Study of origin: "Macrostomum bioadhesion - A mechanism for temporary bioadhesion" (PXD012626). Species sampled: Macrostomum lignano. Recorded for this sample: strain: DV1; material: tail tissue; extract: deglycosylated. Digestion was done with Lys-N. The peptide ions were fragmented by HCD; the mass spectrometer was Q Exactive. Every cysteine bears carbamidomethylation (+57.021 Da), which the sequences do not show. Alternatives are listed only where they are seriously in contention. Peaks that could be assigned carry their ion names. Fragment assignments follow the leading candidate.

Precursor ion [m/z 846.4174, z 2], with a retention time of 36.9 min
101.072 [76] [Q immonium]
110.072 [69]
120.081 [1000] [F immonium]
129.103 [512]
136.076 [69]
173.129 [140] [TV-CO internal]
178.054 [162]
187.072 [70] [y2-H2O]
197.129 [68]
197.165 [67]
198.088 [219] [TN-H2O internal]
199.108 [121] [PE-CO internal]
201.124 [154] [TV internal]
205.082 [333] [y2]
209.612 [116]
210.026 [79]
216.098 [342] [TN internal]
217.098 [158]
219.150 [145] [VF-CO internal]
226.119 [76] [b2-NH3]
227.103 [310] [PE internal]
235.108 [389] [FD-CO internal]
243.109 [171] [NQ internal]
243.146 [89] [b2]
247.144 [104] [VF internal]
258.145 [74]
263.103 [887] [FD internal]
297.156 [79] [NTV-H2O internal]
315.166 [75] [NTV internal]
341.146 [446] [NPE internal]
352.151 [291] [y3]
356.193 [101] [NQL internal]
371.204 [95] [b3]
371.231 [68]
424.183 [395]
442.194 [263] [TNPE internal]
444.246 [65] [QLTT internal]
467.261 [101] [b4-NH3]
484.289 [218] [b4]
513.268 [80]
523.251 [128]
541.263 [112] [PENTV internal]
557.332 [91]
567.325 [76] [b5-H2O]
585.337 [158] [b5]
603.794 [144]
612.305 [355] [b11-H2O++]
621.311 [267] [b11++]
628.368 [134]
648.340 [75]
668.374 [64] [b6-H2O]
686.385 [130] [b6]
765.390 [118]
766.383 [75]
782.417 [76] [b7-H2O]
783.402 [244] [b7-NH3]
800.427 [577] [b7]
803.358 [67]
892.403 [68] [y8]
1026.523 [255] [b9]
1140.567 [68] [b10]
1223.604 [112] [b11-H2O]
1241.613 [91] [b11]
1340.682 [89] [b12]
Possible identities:
1. KNQLTTNPENTVFDA - 99%
Modifications: none | Elemental formula: C72H114N20O27 | Monoisotopic mass: 1690.8162 Da | Intensity explained: 77% | Observed mass: 1690.820 Da